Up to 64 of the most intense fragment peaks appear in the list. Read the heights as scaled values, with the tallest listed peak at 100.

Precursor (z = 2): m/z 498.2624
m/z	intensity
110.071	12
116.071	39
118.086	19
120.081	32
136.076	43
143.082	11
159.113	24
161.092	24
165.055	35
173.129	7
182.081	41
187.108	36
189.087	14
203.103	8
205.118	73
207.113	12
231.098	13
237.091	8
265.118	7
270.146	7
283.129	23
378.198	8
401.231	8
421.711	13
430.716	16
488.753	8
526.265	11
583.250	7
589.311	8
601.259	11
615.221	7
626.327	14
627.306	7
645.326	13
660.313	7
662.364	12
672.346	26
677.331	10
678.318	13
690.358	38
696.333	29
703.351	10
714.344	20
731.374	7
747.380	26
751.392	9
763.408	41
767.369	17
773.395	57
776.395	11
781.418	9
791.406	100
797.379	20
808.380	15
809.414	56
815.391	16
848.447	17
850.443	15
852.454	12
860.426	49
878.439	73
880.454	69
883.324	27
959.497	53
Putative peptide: FPRSTTTSV (confidence 0.99)
Modified residues: none | Chemical formula: C43H70N12O15 | Error: +1.9 ppm | Explained intensity: 42% | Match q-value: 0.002 | From protein: Mucin-12 (MUC12, Q9UKN1) | Taxon: Homo sapiens
Peaks accounted for:
110.071	12	n/a
116.071	39	n/a
118.086	19	y1
120.081	32	imm(F)
136.076	43	n/a
143.082	11	n/a
159.113	24	n/a
161.092	24	n/a
165.055	35	n/a
173.129	7	n/a
182.081	41	n/a
187.108	36	y2-H2O
189.087	14	n/a
203.103	8	n/a
205.118	73	y2
207.113	12	n/a
231.098	13	n/a
237.091	8	n/a
265.118	7	n/a
270.146	7	n/a
283.129	23	n/a
378.198	8	n/a
401.231	8	b3
421.711	13	n/a
430.716	16	b8-H2O^2
488.753	8	n/a
526.265	11	n/a
583.250	7	n/a
589.311	8	b5
601.259	11	n/a
615.221	7	n/a
626.327	14	n/a
627.306	7	n/a
645.326	13	n/a
660.313	7	n/a
662.364	12	a6
672.346	26	b6-H2O
677.331	10	n/a
678.318	13	n/a
690.358	38	b6
696.333	29	n/a
703.351	10	n/a
714.344	20	n/a
731.374	7	n/a
747.380	26	n/a
751.392	9	y7
763.408	41	a7
767.369	17	n/a
773.395	57	b7-H2O
776.395	11	n/a
781.418	9	n/a
791.406	100	b7
797.379	20	n/a
808.380	15	n/a
809.414	56	n/a
815.391	16	n/a
848.447	17	y8
850.443	15	a8
852.454	12	n/a
860.426	49	b8-H2O
878.439	73	b8
880.454	69	n/a
883.324	27	n/a
959.497	53	n/a

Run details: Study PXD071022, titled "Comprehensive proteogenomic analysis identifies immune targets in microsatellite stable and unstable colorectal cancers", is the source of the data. The sample analysed here came from Homo sapiens. Sample conditions: material: primary tumor tissue (large intestine); clinical group: mucinous adenocarcinoma; extract: HLA class I peptides (W6/32 immunoprecipitation). The peptides under study were measured in the absence of a protease digestion step. Acquisition was done on Orbitrap Ascend.